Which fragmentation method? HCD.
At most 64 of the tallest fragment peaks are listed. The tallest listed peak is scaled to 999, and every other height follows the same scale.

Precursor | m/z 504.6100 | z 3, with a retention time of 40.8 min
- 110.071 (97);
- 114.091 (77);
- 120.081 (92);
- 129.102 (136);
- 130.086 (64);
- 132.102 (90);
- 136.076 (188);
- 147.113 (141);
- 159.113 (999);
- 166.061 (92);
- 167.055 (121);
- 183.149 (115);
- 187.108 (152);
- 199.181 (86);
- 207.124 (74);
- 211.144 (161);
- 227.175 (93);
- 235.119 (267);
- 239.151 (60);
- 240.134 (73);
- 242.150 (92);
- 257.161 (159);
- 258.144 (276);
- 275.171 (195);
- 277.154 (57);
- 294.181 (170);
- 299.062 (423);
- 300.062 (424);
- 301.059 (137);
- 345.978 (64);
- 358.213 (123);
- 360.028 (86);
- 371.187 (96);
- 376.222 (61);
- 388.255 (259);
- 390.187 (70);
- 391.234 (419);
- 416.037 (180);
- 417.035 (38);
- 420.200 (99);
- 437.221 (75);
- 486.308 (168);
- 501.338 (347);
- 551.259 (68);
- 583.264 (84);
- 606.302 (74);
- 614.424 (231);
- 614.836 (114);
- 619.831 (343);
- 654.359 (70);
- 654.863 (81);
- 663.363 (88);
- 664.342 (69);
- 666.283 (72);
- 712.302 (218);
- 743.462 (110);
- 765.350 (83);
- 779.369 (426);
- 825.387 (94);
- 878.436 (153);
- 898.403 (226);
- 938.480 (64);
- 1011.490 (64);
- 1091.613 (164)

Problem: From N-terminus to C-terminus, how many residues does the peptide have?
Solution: 14 amino acid residues.

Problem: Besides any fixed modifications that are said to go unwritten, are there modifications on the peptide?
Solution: The answer is no.

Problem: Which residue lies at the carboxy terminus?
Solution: K = lysine.

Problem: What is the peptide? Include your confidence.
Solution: SVPHGAGYELLIQK - 0.99

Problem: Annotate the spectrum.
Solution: 147.113 (y1+) | 275.171 (y2+) | 388.255 (y3+) | 501.338 (y4+) | 614.424 (y5+) | 743.462 (y6+) | 1091.613 (y10+) | 614.836 (y11++) | 663.363 (y12++) | 187.108 (b2+) | 606.302 (b7+) | 898.403 (b9+) | 1011.490 (b10+) | 129.102 (y1-H2O+) | 130.086 (y1-NH3+) | 257.161 (y2-H2O+) | 258.144 (y2-NH3+) | 654.359 (y12-H2O++) | 159.113 (a2+) | 420.200 (internal PHGAG) | 583.264 (internal PHGAGY) | 110.071 (immonium H) | 136.076 (immonium Y) | 654.863 (y12-H2O++ isotope)

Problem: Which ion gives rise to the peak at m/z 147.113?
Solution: m/z 147.113 is y1+: the last residue (K), charge 1+.